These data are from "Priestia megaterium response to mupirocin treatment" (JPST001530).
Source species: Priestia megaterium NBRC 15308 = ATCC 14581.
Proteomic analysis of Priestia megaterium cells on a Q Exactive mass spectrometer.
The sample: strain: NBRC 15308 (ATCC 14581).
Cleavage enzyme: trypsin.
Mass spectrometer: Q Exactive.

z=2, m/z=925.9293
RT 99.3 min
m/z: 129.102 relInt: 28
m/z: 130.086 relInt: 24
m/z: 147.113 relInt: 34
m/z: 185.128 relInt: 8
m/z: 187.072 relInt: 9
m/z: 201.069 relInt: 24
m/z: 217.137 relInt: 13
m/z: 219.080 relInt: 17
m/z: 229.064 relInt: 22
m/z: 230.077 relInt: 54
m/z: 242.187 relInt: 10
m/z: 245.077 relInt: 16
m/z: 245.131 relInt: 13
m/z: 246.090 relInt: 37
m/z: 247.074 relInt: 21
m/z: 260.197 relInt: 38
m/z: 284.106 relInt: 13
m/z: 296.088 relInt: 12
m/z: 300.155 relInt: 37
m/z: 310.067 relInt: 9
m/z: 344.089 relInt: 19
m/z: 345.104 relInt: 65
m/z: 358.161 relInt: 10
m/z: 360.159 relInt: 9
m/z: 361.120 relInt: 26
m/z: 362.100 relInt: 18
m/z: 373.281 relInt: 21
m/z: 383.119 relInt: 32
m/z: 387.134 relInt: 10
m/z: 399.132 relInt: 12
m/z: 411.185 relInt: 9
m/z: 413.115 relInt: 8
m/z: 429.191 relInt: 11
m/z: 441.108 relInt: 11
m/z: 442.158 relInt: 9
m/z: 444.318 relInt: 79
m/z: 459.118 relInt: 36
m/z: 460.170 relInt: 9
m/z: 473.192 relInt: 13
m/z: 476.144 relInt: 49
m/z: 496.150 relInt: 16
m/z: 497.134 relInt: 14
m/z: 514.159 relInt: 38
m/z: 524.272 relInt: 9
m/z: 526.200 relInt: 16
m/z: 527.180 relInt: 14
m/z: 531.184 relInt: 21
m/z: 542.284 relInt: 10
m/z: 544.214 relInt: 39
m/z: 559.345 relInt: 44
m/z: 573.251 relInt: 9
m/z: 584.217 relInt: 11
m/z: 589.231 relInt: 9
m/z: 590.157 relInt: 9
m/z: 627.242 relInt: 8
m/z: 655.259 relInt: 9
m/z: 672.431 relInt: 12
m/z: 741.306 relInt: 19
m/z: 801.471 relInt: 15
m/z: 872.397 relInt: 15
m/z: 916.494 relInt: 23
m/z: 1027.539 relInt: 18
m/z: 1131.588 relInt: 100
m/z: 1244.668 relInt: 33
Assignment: MNDDMLSQDEIDALLK
P(correct): 0.99
Molecular formula: C76H127N19O30S2
Calculated monoisotopic mass: 1849.8438 Da
Bonds covered: 13 of 15
Measured neutral mass: 1849.844 Da
Order not fixed by the main ion series: M1-N2, S7-Q8
Annotation: 129.102 = y1-18 | 130.086 = y1-17 | 147.113 = y1 | 185.128 = internal AL | 187.072 = internal DA | 217.137 = internal ML-28 | 219.080 = internal DM-28 | 229.064 = b2-17 | 230.077 = internal ND | 242.187 = y2-18 | 245.077 = internal DE | 245.131 = internal ML | 246.090 = b2 | 247.074 = internal DM | 260.197 = y2 | 300.155 = internal IDA | 344.089 = b3-17 | 345.104 = internal NDD | 358.161 = internal DEI | 360.159 = internal DML | 361.120 = b3 | 362.100 = internal DDM | 373.281 = y3 | 444.318 = y4 | 459.118 = b4-17 | 460.170 = internal SQDE | 476.144 = b4 | 559.345 = y5 | 590.157 = b5-17 | 672.431 = y6 | 801.471 = y7 | 916.494 = y8 | 1027.539 = y9-17 | 1131.588 = y10 | 1244.668 = y11